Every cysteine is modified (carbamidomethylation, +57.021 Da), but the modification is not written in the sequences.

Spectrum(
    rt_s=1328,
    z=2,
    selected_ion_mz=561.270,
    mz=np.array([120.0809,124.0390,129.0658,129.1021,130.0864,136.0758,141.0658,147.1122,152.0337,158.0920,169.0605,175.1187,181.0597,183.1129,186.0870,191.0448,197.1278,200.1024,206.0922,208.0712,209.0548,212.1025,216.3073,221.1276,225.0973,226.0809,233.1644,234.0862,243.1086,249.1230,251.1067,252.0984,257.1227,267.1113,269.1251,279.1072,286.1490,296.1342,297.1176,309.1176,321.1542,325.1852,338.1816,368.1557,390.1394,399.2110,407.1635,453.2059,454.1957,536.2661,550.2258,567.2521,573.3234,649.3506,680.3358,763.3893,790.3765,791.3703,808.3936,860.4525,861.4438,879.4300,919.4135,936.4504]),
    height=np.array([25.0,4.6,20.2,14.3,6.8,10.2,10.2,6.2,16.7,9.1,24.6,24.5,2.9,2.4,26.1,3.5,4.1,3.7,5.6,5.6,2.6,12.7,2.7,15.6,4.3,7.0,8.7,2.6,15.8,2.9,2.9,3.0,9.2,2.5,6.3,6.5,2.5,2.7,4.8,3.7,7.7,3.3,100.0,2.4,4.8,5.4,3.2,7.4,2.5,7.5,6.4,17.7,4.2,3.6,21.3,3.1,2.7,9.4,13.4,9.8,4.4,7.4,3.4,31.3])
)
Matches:
1) GQGAQLNDYR 0.99
Modified residues: none
Elemental formula: C46H72N16O17
Explained intensity: 62%
Bond coverage: 8 of 9
Observed mass: 1120.525 Da
Residues the ladder does not order: G1-Q2
Fragment annotation:
338.1816 → y2
936.4504 → y8
186.0870 → b2
169.0605 → b2-17
175.1187 → y1
680.3358 → y5
129.0658 → int. GA
567.2521 → y4
243.1086 → b3
808.3936 → y6
136.0758 → Y immonium
791.3703 → y6-17
257.1227 → int. QGA
158.0920 → a2
321.1542 → y2-17
879.4300 → y7
453.2059 → y3
226.0809 → b3-17
550.2258 → y4-17
297.1176 → b4-17
225.0973 → b3-18
200.1024 → int. AQ
790.3765 → y6-18
296.1342 → b4-18
Likely co-fragmented peptide: FLPNLHSHR (2+, m/z 560.80): y3 399.2110, y4 536.2661, y5 649.3506, y6 763.3893, y7 860.4525

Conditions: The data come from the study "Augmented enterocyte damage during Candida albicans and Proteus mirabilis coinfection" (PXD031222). Species listed for the study: Candida albicans and Proteus mirabilis HI4320. The sample: strain: HI4320; medium: KBM cell culture medium; treatment: none (unconditioned medium); time: 5 h. Enzyme used for proteolysis: trypsin. Instrument for these spectra: Q Exactive HF.